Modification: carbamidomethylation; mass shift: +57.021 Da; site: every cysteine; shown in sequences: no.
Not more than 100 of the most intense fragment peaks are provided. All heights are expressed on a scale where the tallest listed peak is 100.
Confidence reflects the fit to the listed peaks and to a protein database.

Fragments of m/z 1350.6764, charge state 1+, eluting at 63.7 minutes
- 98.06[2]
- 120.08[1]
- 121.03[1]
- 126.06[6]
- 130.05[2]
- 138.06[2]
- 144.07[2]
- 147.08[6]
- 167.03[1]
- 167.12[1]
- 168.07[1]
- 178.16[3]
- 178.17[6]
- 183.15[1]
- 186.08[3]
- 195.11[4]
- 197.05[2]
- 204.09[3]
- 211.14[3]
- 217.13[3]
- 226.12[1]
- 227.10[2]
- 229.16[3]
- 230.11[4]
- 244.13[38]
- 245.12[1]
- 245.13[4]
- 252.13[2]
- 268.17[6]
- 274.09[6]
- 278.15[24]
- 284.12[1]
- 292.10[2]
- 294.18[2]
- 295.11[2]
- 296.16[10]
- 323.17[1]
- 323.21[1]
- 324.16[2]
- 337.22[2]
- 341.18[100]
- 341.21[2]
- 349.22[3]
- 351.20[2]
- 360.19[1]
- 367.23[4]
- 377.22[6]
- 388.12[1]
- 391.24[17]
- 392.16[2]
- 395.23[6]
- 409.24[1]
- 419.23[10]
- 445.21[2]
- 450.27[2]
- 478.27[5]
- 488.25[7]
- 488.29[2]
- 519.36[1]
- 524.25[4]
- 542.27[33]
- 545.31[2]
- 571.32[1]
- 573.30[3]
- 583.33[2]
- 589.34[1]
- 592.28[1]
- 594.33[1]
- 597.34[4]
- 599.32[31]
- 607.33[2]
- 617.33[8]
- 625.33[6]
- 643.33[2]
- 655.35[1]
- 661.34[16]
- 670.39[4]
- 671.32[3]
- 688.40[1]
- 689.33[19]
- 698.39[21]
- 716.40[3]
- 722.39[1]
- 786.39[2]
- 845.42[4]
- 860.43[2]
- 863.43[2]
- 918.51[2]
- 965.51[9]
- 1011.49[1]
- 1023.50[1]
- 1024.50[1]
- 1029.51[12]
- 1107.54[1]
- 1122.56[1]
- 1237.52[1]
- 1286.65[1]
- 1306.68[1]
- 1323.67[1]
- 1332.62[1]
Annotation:
120.08 → Imm-F
147.08 → y1
167.12 → internal PP-CO
183.15 → internal PL-CO
195.11 → internal PP
211.14 → internal PL
217.13 → internal FP-CO
226.12 → y2-H2O
244.13 → y2
245.13 → internal FP
278.15 → internal PPT-H2O
294.18 → a3
295.11 → internal M[Oxidation]F
296.16 → internal PPT
323.17 → y3-H2O
341.18 → y3
391.24 → a4
392.16 → internal M[Oxidation]FP
395.23 → internal PPTV
409.24 → internal LPPT
419.23 → b4
445.21 → internal PTVM[Oxidation]
488.25 → y4
542.27 → internal PPTVM[Oxidation]
589.34 → a6
592.28 → internal PTVM[Oxidation]F
599.32 → b6-H2O
617.33 → b6
689.33 → internal PPTVM[Oxidation]F
698.39 → b7-H2O
716.40 → b7
845.42 → b8-H2O
863.43 → b8
965.51 → y9-CH4SO
1011.49 → y9-H2O
1029.51 → y9
Putative peptide: [Gln->pyro-Glu]-QPLPPTVM[Oxidation]FPPQ
Estimated confidence: high
Mods: cyclisation to pyroglutamate on the N-terminus and oxidation on M8
Calculated mass: 1349.6690 Da
Mass error: +0.1 ppm
Explained intensity: 70%
Bonds covered: 8 of 11
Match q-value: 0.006
Protein match: Beta-casein (CSN2, P02666)
Position in protein: 164-175

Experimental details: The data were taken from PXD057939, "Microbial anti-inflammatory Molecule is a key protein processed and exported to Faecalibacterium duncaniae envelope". Sample species: Faecalibacterium duncaniae. Experimental condition: strain: A2-165; medium: BHIS-GAC (brain heart infusion, yeast extract, glucose, acetate, cysteine); material: culture supernatant; extract: Oasis HLB solid-phase extraction, 10 kDa filtrate (peptides); time: 25 h (late stationary phase). Enzyme: none (no digestion step). For these measurements the instrument was Orbitrap Fusion Lumos and fragmentation was done by HCD.